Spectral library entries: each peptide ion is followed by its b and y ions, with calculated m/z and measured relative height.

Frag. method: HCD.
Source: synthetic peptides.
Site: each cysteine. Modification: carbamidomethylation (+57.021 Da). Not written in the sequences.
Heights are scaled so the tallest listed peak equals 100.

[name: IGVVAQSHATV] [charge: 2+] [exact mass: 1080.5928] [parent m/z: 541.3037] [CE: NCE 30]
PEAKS
713.358 ; intensité 100 "y7"
270.181 ; intensité 82 "b3"
812.426 ; intensité 80 "y8"
968.516 ; intensité 57 "y10"
171.113 ; intensité 41 "b2"
642.321 ; intensité 23 "y6"
514.262 ; intensité 19 "y5"
911.495 ; intensité 16 "y9"
369.250 ; intensité 12 "b4"
427.230 ; intensité 11 "y4"
219.134 ; intensité 9 "y2"
406.717 ; intensité 6 "y8^2+"
482.764 ; intensité 5 "b10^2+"
863.473 ; intensité 5 "b9"
432.240 ; intensité 4 "b9^2+"
440.287 ; intensité 4 "b5"
456.251 ; intensité 4 "y9^2+"
118.086 ; intensité 3 "y1"
792.436 ; intensité 2 "b8"
964.521 ; intensité 2 "b10"
110.071 ; intensité 1 "imm. H"
357.182 ; intensité 1 "y7^2+"
396.722 ; intensité 1 "b8^2+"

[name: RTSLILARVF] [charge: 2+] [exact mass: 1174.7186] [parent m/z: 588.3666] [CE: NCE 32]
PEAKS
456.293 ; intensité 100 "b8^2+"
571.356 ; intensité 40 "b5"
1019.625 ; intensité 33 "y9"
684.440 ; intensité 30 "b6"
505.827 ; intensité 25 "b9^2+"
166.086 ; intensité 20 "y1"
918.577 ; intensité 19 "y8"
755.477 ; intensité 17 "b7"
265.155 ; intensité 11 "y2"
605.377 ; intensité 10 "y5"
718.461 ; intensité 9 "y6"
831.545 ; intensité 8 "y7"
458.272 ; intensité 7 "b4"
345.188 ; intensité 4 "b3"
421.256 ; intensité 4 "y3"
258.156 ; intensité 3 "b2"
342.724 ; intensité 3 "b6^2+"
378.242 ; intensité 3 "b7^2+"
492.293 ; intensité 3 "y4"

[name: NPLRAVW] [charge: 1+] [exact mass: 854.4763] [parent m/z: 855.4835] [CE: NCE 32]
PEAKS
481.288 ; intensité 100 "b4"
651.394 ; intensité 81 "b6"
325.187 ; intensité 36 "b3"
552.325 ; intensité 36 "b5"
212.103 ; intensité 28 "b2"
205.097 ; intensité 14 "y1"

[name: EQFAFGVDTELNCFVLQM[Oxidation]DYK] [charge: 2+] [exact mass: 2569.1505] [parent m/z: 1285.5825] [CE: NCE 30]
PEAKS
813.381 ; intensité 100 "y6"
258.108 ; intensité 73 "b2"
572.238 ; intensité 55 "y4"
405.177 ; intensité 54 "b3"
700.297 ; intensité 53 "y5"
476.214 ; intensité 32 "b4"
310.176 ; intensité 31 "y2"
912.450 ; intensité 29 "y7"
1333.592 ; intensité 29 "y10"
425.203 ; intensité 19 "y3"
1059.518 ; intensité 19 "y8"
1219.549 ; intensité 19 "y9"
1446.676 ; intensité 17 "y11"
680.304 ; intensité 13 "b6"
623.282 ; intensité 10 "b5"
779.372 ; intensité 10 "b7"
147.113 ; intensité 9 "y1"
1575.718 ; intensité 6 "y12"
1676.766 ; intensité 6 "y13"
894.399 ; intensité 3 "b8"
896.400 ; intensité 3 "y14^2+"
1947.883 ; intensité 3 "y16"

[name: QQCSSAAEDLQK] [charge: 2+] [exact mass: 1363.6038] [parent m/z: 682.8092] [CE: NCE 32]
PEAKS
703.362 ; intensité 100 "y6"
948.463 ; intensité 99 "y9"
861.431 ; intensité 98 "y8"
1108.494 ; intensité 96 "y10"
774.399 ; intensité 84 "y7"
503.282 ; intensité 56 "y4"
257.124 ; intensité 55 "b2"
632.325 ; intensité 54 "y5"
388.255 ; intensité 52 "y3"
275.171 ; intensité 46 "y2"
147.113 ; intensité 45 "y1"
417.155 ; intensité 11 "b3"
554.751 ; intensité 9 "y10^2+"
977.363 ; intensité 3 "b9"
504.187 ; intensité 2 "b4"
618.780 ; intensité 2 "y11^2+"
662.256 ; intensité 2 "b6"
1218.505 ; intensité 2 "b11"
1236.552 ; intensité 2 "y11"
591.219 ; intensité 1 "b5"
733.293 ; intensité 1 "b7"

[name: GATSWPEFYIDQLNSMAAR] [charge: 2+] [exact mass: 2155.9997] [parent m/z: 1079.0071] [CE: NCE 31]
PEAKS
1654.789 ; intensité 100 "y14"
1005.478 ; intensité 36 "y9"
890.451 ; intensité 30 "y8"
1281.626 ; intensité 27 "y11"
1118.562 ; intensité 24 "y10"
1428.694 ; intensité 21 "y12"
649.309 ; intensité 12 "y6"
762.393 ; intensité 10 "y7"
827.898 ; intensité 10 "y14^2+"
1557.737 ; intensité 9 "y13"
535.266 ; intensité 8 "y5"
175.119 ; intensité 7 "y1"
317.193 ; intensité 6 "y3"
230.114 ; intensité 5 "b3"
317.146 ; intensité 5 "b4"
246.156 ; intensité 4 "y2"
448.234 ; intensité 4 "y4"
129.066 ; intensité 3 "b2"
503.225 ; intensité 3 "b5"
1840.869 ; intensité 2 "y15"